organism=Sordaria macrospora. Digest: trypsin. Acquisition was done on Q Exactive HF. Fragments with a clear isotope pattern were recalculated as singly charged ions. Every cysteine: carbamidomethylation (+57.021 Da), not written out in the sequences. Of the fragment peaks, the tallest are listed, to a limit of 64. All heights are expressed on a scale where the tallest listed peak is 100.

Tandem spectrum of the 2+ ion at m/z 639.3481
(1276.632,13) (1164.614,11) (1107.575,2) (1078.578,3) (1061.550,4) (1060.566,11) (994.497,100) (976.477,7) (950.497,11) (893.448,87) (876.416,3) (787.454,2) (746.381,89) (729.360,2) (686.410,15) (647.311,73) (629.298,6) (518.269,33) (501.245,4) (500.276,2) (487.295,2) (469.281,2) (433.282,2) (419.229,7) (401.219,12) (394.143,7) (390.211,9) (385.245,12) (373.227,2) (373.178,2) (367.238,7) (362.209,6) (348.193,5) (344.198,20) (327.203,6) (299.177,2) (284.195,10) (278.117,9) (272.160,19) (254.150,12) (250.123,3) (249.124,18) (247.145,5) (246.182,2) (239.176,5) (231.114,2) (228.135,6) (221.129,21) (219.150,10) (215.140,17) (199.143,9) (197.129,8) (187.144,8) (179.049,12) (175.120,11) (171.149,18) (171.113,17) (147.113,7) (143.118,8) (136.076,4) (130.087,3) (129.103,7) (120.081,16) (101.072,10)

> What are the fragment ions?
- 175.120: y1 +R
- 390.211: y3 +NT
- 518.269: y4 +Q
- 647.311: y5 +E
- 746.381: y6 +V
- 893.448: y7 +F
- 994.497: y8 +T
- 1107.575: y9 +I
- 171.113: b2 +LG
- 284.195: b3 +I
- 385.245: b4 +T
- 501.245: y4-NH3
- 629.298: y5-H2O
- 729.360: y6-NH3
- 876.416: y7-NH3
- 367.238: b4-H2O
- 143.118: a2
- 187.144: internal IT-CO
- 197.129: internal IT-H2O
- 215.140: internal IT
- 219.150: internal FV-CO
- 221.129: internal TF-CO
- 231.114: internal TF-H2O
- 247.145: internal FV
- 249.124: internal TF
- 254.150: internal GIT-H2O
- 272.160: internal GIT
- 344.198: internal ITF-H2O
- 348.193: internal TFV
- 362.209: internal ITF
- 419.229: internal GITF
- 101.072: imm. Q
- 120.081: imm. F

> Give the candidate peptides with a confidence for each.
LGITFVEQNTR
Assignment confidence: 0.99

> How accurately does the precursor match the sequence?
Error in ppm: +3.2 (calculated m/z 639.3461).

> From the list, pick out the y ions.
y1, y3, y4, y5, y6, y7, y8 and y9.